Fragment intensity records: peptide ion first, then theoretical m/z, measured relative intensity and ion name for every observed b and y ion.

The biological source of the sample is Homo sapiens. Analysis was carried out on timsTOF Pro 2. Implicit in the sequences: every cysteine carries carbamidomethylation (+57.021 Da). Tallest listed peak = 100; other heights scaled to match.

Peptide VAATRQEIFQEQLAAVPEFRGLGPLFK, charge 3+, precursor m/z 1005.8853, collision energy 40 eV
561.340;35 (y5+)
630.859;77 (y11++)
701.360;65 (b12++)
828.939;96 (b15++)
878.473;100 (b16++)
936.523;49 (y17++)
1260.710;49 (y11+)
1273.654;47 (b11+)

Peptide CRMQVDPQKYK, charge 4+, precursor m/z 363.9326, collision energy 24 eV
317.139;57 (b2+)
332.195;100 (y5++)
438.271;57 (y3+)
448.180;84 (b3+)
508.226;38 (b8++)
566.330;72 (y4+)
576.238;29 (b4+)
663.382;96 (y5+)

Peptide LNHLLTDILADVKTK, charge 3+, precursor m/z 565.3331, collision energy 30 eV
331.198;49 (y6++)
365.193;42 (b3+)
376.255;33 (y3+)
387.740;30 (y7++)
404.222;47 (b7++)
460.764;47 (b8++)
475.324;39 (y4+)
478.277;22 (b4+)
501.795;27 (y9++)
590.351;58 (y5+)
591.361;47 (b5+)
608.861;44 (y11++)
610.338;12 (b11++)
661.388;100 (y6+)
665.403;33 (y12++)
692.409;18 (b6+)
733.932;31 (y13++)
774.443;20 (b14++)
774.472;55 (y7+)
807.436;68 (b7+)
887.556;21 (y8+)
920.520;67 (b8+)
1002.583;33 (y9+)
1033.604;19 (b9+)
1103.631;18 (y10+)
1104.641;25 (b10+)

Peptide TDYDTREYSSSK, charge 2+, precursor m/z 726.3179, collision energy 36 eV
234.145;100 (y2+)
408.209;28 (y4+)
495.172;54 (b4+)
700.315;66 (y6+)
881.364;34 (b7+)
1044.427;55 (b8+)
1072.491;62 (y9+)
1131.459;31 (b9+)
1218.491;41 (b10+)
1235.554;59 (y10+)

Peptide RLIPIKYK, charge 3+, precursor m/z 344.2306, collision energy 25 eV
270.192;65 (b2+)
310.176;49 (y2+)
324.708;66 (y5++)
383.277;100 (b3+)
438.271;38 (y3+)
551.355;19 (y4+)
593.413;10 (b5+)
648.408;26 (y5+)

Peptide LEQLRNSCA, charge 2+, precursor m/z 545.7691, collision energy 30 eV
243.134;92 (b2+)
250.086;96 (y2+)
371.193;62 (b3+)
607.262;25 (y5+)
640.378;63 (b5+)
720.346;53 (y6+)
754.421;33 (b6+)
841.453;81 (b7+)
848.404;100 (y7+)
977.447;72 (y8+)
1001.483;34 (b8+)

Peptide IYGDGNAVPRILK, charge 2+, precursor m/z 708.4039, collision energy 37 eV
449.203;40 (b4+)
506.225;72 (b5+)
626.435;100 (y5+)
691.305;23 (b7+)
725.503;23 (y6+)
790.373;35 (b8+)
796.540;31 (y7+)
910.583;37 (y8+)
967.605;74 (y9+)
1043.527;26 (b10+)
1082.632;24 (y10+)
1139.653;36 (y11+)
1156.611;24 (b11+)
1269.695;22 (b12+)

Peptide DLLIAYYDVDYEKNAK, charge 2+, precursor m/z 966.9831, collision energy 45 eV
229.118;10 (b2+)
342.202;39 (b3+)
455.286;18 (b4+)
460.288;13 (y4+)
526.324;7 (b5+)
589.330;8 (y5+)
689.387;14 (b6+)
752.394;16 (y6+)
852.450;5 (b7+)
867.421;13 (y7+)
966.489;20 (y8+)
967.477;100 (b8+)
1066.546;10 (b9+)
1081.516;11 (y9+)
1244.579;10 (y10+)
1344.636;5 (b11+)
1407.643;20 (y11+)
1478.680;12 (y12+)
1591.764;7 (y13+)

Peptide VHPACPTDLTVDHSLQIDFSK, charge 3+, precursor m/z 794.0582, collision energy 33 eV
237.135;76 (b2+)
381.213;75 (y3+)
405.224;44 (b4+)
537.783;57 (y9++)
595.296;61 (y10++)
609.324;51 (y5+)
722.338;27 (b13++)
737.383;38 (y6+)
850.467;40 (y7+)
859.933;64 (y15++)
886.425;63 (b16++)
908.460;18 (y16++)
942.967;34 (b17++)
988.475;36 (y17++)
1000.481;42 (b18++)
1023.994;33 (y18++)
1072.520;100 (y19++)
1074.015;67 (b19++)
1074.558;23 (y9+)
1189.585;24 (y10+)
1191.583;42 (b11+)
1288.653;34 (y11+)

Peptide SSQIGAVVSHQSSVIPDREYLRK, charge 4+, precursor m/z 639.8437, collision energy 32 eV
303.130;100 (b3+)
416.214;84 (b4+)
432.756;86 (y6++)
473.235;41 (b5+)
538.796;50 (y8++)
544.273;47 (b6+)
595.338;40 (y9++)
644.872;49 (y10++)
684.349;52 (b14++)
688.388;54 (y11++)
731.904;69 (y12++)
742.409;27 (b8+)
789.418;100 (b16++)
795.934;48 (y13++)
864.463;37 (y14++)
864.505;5 (y6+)
907.979;36 (y15++)
957.513;67 (y16++)
1007.047;49 (y17++)
1071.077;41 (y19++)
1076.585;42 (y8+)